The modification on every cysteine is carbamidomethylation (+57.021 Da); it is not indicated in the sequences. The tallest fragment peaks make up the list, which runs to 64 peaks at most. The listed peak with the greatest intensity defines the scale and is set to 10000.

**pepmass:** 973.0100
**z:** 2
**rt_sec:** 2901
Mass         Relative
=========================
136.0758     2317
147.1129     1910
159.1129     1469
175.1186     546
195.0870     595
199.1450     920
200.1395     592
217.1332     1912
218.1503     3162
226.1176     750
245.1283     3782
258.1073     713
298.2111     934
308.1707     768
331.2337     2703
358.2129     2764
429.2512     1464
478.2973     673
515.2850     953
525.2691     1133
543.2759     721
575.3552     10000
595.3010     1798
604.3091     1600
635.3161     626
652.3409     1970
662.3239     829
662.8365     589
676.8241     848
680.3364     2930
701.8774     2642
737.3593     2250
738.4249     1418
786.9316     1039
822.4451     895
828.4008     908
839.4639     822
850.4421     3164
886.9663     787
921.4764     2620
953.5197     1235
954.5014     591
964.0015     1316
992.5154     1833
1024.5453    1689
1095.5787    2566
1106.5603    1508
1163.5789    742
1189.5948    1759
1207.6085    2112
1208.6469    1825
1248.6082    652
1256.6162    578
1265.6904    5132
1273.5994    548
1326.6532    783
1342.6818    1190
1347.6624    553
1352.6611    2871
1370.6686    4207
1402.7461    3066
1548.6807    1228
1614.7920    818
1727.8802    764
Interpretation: ATAEGLHGLAANTYPFLAK
P(correct): 0.99
Backbone bonds with an ion: 15 of 18; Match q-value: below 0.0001; Protein match: Membrane protein (FRAAL0925, Q0RS74); Location: 36-54; Organism: Frankia alni; Neutral mass: 1944.005 Da; Residues whose order the peaks leave open: A1-T2, A3-E4, G5-L6
Interpreted peaks:
* 136.0758 = Y immonium
* 147.1129 = y1
* 195.0870 = internal HG
* 200.1395 = y2-H2O
* 217.1332 = internal PF-CO
* 218.1503 = y2
* 226.1176 = b3-H2O
* 245.1283 = internal PF
* 258.1073 = internal AEG
* 308.1707 = internal GLH
* 331.2337 = y3
* 358.2129 = internal PFL
* 429.2512 = internal PFLA
* 478.2973 = y4
* 515.2850 = a6
* 525.2691 = b6-H2O
* 543.2759 = b6
* 575.3552 = y5
* 595.3010 = b13-H2O(2+)
* 604.3091 = b13(2+)
* 652.3409 = a7
* 662.3239 = b7-H2O
* 680.3364 = b7
* 701.8774 = y13(2+)
* 737.3593 = b8
* 738.4249 = y6
* 786.9316 = y15(2+)
* 822.4451 = y7-NH3
* 839.4639 = y7
* 850.4421 = b9
* 886.9663 = y17(2+)
* 921.4764 = b10
* 964.0015 = precursor-H2O(2+)
* 992.5154 = b11
* 1024.5453 = y9
* 1095.5787 = y10
* 1106.5603 = b12
* 1189.5948 = b13-H2O
* 1207.6085 = b13
* 1265.6904 = y12
* 1342.6818 = a14
* 1352.6611 = b14-H2O
* 1370.6686 = b14
* 1402.7461 = y13
* 1614.7920 = b16
* 1727.8802 = b17

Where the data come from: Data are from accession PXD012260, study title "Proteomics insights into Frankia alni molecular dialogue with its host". Biological source: Frankia alni ACN14a. Conditions of this sample: strain: ACN14a. Digest: trypsin. Data acquired on Q Exactive.